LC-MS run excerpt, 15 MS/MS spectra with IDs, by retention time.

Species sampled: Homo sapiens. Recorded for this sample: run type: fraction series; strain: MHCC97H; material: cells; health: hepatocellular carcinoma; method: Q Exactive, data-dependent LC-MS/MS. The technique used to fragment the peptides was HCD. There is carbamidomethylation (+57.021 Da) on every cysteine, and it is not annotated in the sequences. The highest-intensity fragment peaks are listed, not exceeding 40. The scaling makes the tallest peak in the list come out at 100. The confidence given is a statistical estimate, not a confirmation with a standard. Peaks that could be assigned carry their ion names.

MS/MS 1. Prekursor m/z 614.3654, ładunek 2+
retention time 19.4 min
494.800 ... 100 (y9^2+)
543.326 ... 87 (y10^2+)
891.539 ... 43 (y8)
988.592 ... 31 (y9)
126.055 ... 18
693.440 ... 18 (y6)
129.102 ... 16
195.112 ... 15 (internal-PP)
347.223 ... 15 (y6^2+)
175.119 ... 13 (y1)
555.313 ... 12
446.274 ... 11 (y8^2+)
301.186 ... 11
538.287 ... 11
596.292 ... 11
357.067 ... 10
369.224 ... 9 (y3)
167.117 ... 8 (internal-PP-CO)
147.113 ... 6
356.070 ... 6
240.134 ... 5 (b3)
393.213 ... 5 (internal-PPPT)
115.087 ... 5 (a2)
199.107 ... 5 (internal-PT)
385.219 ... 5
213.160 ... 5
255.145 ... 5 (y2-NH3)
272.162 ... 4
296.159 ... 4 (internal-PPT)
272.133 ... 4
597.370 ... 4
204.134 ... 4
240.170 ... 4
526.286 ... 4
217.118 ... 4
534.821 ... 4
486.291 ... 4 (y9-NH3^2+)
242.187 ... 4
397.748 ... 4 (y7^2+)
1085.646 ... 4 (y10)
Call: AAPPPTPVKPPR
P(correct): 99%
Protein's organism: Homo sapiens; Measured neutral mass: 1226.716 Da

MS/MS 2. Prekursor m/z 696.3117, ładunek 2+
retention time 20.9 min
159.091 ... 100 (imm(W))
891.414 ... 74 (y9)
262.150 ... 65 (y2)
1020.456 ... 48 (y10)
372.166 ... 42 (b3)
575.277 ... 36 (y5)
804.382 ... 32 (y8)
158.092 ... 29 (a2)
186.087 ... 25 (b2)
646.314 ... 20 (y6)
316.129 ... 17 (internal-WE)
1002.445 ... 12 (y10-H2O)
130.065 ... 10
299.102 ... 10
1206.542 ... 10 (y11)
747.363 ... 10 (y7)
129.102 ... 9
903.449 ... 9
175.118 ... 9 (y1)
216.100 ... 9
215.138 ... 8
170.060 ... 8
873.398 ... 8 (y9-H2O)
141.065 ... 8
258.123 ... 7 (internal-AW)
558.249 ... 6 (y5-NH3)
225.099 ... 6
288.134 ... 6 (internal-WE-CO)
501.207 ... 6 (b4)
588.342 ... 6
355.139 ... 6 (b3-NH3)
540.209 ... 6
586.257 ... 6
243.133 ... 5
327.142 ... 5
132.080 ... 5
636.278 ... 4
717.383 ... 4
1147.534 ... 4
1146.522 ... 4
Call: NAWESGTAPTDSR
P(correct): 99%
Protein's organism: Homo sapiens; Measured neutral mass: 1390.609 Da

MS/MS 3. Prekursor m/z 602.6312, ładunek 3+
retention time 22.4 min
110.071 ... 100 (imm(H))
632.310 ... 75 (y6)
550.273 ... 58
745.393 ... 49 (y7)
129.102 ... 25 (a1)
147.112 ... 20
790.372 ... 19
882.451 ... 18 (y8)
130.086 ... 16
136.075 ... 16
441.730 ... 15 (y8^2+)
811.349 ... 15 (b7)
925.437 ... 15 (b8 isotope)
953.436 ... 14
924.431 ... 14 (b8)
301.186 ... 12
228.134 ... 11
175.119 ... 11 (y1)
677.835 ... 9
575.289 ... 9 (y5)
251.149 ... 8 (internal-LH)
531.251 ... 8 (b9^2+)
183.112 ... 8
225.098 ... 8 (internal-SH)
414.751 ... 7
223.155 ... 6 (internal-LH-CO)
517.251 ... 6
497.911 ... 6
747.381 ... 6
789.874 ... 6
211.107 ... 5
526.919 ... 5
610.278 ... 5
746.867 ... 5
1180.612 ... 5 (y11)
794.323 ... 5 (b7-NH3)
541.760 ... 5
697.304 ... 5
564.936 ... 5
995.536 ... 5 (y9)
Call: [Carbamyl]-LNSHMNALHLGSQANR
P(correct): 90%
Protein's organism: Homo sapiens; Measured neutral mass: 1804.872 Da

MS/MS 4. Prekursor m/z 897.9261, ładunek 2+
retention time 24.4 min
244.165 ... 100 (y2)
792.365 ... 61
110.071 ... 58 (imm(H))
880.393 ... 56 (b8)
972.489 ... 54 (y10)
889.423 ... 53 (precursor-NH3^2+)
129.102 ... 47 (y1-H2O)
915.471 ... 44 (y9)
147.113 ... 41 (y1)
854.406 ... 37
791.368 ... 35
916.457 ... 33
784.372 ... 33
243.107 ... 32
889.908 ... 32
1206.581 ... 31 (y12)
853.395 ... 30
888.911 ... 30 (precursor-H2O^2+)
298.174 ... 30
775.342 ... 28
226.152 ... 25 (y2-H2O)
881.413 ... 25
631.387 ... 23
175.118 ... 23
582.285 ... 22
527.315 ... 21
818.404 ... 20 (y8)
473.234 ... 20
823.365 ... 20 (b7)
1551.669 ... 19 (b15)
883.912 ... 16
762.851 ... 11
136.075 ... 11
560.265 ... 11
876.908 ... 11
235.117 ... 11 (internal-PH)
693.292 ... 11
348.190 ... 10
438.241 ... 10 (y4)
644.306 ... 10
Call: LDLCSPHGPPGPEGHPK
P(correct): 90%
Protein's organism: Homo sapiens; Measured neutral mass: 1793.838 Da

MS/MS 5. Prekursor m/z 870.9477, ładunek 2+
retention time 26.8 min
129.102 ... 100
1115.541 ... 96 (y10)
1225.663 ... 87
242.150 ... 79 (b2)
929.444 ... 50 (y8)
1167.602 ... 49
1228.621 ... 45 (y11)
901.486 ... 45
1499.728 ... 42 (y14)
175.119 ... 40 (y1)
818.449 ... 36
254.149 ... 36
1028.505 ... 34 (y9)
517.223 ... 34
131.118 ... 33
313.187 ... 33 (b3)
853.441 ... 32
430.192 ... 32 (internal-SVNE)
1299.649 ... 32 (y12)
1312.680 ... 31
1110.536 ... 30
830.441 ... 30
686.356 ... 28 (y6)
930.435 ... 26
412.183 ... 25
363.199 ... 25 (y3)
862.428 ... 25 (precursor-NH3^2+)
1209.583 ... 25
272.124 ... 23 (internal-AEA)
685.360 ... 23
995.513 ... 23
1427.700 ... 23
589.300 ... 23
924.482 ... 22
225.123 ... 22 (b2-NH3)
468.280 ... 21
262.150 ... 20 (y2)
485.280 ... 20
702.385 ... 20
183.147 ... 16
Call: LQAEALSVNESHVTSR
P(correct): 99%
Protein's organism: Homo sapiens; Measured neutral mass: 1739.881 Da

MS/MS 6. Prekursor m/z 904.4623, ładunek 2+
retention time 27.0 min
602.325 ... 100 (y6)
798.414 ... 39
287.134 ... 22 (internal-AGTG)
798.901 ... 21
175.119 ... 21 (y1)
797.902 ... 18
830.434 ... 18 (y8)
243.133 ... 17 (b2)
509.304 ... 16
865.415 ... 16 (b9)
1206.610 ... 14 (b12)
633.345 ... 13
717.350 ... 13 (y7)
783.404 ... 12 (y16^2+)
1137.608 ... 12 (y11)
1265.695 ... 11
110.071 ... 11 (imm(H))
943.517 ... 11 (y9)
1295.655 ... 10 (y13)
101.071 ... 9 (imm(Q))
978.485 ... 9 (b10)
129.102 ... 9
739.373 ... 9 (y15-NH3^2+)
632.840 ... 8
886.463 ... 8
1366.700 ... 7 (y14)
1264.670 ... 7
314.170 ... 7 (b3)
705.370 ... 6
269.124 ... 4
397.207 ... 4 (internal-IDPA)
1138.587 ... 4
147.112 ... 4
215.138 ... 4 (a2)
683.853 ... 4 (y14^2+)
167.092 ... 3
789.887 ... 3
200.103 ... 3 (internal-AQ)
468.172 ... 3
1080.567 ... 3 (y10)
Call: LEAQAGTGHIIDPATSAR
P(correct): 90%
Protein's organism: Homo sapiens; Measured neutral mass: 1806.910 Da

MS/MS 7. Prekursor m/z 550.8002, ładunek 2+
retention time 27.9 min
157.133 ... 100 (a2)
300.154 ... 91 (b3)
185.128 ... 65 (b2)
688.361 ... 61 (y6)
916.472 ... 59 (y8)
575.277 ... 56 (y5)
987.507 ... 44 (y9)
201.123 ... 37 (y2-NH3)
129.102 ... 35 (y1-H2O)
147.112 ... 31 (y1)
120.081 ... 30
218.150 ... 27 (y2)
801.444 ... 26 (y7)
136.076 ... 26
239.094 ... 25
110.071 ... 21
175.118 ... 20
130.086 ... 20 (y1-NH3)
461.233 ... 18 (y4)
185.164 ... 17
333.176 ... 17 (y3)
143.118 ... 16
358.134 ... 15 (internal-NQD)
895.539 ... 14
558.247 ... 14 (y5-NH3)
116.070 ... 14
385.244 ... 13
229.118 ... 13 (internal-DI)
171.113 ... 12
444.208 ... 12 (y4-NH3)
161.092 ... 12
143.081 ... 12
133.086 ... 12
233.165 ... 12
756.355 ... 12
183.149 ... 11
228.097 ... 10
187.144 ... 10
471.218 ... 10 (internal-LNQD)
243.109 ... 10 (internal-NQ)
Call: IADILNQDAK
P(correct): 99%
Protein's organism: Homo sapiens; Measured neutral mass: 1099.586 Da

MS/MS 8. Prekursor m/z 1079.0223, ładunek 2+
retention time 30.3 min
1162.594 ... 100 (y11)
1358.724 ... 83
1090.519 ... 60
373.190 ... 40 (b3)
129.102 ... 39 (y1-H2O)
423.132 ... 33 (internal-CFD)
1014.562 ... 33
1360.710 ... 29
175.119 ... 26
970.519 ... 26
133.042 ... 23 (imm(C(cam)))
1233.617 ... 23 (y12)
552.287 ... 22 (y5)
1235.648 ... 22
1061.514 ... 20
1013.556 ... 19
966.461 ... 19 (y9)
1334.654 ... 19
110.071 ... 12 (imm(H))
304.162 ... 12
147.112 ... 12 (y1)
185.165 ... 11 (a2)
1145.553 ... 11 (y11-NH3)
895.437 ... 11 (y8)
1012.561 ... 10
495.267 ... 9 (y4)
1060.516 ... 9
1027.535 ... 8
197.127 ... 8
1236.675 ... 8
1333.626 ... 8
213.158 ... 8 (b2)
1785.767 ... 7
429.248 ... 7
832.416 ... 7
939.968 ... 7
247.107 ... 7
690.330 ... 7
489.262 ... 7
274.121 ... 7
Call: VLCFDSTTAPVANTQGPNHK
P(correct): 90%
Protein's organism: Homo sapiens; Measured neutral mass: 2156.030 Da

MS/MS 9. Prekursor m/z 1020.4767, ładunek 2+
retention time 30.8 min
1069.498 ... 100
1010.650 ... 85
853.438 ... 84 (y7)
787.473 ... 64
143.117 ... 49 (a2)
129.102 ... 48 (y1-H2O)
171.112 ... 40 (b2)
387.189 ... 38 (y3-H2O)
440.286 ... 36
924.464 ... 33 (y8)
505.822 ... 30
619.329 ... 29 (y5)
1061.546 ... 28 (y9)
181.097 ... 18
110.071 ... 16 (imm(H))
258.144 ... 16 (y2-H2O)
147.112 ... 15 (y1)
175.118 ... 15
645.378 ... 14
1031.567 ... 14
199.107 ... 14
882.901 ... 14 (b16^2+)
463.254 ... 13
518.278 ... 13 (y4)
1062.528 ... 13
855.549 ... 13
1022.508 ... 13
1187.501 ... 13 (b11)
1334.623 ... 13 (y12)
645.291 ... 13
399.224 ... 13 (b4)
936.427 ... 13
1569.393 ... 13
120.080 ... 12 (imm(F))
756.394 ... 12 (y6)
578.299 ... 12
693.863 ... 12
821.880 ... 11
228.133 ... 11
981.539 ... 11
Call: AVIDCFASDHAPHTLEEK
P(correct): 99%
Protein's organism: Homo sapiens; Measured neutral mass: 2038.939 Da

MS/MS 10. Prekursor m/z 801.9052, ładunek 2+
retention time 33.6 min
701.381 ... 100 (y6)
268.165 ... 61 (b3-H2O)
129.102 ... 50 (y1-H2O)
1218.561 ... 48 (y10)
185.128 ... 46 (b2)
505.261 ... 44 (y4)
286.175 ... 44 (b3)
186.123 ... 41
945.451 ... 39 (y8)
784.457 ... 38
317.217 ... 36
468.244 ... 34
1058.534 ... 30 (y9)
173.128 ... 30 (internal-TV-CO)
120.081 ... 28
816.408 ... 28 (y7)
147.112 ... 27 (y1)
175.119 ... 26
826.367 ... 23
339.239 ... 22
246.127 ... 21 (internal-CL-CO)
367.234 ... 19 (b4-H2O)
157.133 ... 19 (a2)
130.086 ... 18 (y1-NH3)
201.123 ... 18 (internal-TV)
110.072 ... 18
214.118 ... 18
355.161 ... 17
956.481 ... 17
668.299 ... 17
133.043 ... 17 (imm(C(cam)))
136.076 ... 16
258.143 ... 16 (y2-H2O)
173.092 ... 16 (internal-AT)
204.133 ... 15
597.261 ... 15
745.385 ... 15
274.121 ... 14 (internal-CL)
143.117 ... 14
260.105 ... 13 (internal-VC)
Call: LATVCLEDPVTQEK
P(correct): 99%
Protein's organism: Homo sapiens; Measured neutral mass: 1601.796 Da

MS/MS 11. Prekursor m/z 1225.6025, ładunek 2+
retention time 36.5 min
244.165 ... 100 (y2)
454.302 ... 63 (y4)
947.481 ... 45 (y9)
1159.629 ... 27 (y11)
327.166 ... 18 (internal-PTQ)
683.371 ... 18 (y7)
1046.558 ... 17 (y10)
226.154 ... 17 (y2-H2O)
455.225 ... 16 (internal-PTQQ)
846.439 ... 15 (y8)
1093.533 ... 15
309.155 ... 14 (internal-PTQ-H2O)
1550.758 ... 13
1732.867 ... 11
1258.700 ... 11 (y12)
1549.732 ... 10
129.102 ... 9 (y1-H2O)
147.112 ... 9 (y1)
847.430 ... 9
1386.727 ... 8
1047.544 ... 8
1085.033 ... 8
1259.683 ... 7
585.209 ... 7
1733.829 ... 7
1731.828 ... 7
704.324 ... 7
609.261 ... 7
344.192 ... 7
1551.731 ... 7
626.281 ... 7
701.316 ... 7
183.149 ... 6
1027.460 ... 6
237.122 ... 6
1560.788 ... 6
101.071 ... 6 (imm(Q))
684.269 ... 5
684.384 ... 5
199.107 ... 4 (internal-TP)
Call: [Carbamyl]-YTPTQQGNMQVLVTYGGDPIPK
P(correct): 90%
Protein's organism: Homo sapiens; Measured neutral mass: 2449.190 Da

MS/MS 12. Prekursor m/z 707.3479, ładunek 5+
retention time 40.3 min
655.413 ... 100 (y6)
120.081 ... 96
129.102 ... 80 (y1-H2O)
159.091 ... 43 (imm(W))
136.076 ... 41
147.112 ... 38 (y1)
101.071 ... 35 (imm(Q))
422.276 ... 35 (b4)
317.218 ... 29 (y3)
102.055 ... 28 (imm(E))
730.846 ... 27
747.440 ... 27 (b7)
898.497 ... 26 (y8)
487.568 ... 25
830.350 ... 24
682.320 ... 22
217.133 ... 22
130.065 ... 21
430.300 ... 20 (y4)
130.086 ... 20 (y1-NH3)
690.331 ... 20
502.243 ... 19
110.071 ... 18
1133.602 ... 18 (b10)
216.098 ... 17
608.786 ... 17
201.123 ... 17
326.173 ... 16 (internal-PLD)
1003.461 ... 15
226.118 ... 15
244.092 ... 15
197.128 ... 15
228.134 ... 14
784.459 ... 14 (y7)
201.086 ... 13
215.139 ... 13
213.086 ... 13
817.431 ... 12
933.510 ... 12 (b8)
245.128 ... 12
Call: KPPVPLDWAEVQSQGEETNASDQQNEPQLGLK
P(correct): 90%
Protein's organism: Homo sapiens; Measured neutral mass: 3531.703 Da

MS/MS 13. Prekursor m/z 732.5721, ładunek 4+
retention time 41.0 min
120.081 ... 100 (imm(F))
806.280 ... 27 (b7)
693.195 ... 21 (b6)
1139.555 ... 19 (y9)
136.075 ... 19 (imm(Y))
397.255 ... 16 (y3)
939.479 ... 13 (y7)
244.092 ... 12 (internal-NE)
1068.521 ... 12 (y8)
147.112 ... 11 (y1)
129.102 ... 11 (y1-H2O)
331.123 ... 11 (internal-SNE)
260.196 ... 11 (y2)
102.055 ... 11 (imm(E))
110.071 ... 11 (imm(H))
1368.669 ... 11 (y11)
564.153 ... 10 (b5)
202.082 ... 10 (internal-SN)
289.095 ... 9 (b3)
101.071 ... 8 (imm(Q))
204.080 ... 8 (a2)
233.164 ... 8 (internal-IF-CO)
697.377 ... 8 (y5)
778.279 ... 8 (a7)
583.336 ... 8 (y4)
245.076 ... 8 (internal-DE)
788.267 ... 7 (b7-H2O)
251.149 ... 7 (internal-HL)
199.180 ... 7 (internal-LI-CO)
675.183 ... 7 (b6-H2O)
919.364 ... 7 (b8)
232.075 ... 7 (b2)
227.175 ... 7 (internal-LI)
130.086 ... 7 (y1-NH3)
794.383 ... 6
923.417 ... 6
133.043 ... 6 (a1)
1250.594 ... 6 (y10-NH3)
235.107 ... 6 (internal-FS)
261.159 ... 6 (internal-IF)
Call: CAGCDELIFSNEYTQAENQNWHLK
P(correct): 99%
Protein's organism: Homo sapiens; Measured neutral mass: 2926.259 Da

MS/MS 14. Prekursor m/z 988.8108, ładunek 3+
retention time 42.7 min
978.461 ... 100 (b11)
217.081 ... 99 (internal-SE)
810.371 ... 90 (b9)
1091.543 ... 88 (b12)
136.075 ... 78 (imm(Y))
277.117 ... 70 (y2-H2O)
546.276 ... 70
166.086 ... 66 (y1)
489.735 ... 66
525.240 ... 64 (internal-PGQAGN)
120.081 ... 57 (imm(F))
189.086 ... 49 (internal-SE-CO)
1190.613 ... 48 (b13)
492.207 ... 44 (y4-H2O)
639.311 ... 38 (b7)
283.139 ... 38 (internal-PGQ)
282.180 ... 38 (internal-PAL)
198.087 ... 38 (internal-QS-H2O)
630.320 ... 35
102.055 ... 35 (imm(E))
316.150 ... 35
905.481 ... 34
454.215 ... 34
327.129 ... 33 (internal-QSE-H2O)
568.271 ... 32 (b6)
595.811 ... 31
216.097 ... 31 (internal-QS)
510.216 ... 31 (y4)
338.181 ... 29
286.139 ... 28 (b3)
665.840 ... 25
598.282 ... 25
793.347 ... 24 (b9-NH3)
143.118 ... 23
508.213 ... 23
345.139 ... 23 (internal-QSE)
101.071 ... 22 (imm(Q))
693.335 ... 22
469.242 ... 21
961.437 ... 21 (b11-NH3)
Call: VGEPGQAGNPALVSAYGTGLEGGTTGIQSEF
P(correct): 90%
Protein's organism: Homo sapiens; Measured neutral mass: 2963.411 Da

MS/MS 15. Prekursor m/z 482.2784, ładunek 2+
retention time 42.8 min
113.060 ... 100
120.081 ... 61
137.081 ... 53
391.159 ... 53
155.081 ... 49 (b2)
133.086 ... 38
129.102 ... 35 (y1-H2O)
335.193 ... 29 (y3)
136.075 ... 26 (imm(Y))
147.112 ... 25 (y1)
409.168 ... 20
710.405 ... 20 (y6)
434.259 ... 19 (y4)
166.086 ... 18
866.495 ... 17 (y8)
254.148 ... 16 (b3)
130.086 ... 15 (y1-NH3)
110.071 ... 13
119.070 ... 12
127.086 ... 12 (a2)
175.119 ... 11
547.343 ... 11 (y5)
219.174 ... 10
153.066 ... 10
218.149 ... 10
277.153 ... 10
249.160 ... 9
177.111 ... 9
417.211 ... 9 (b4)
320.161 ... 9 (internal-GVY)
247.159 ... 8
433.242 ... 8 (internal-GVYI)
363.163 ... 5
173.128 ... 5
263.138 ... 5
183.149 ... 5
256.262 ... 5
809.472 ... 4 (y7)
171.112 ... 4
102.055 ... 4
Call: PGVYIVSTK
P(correct): 99%
Protein's organism: Homo sapiens; Measured neutral mass: 962.542 Da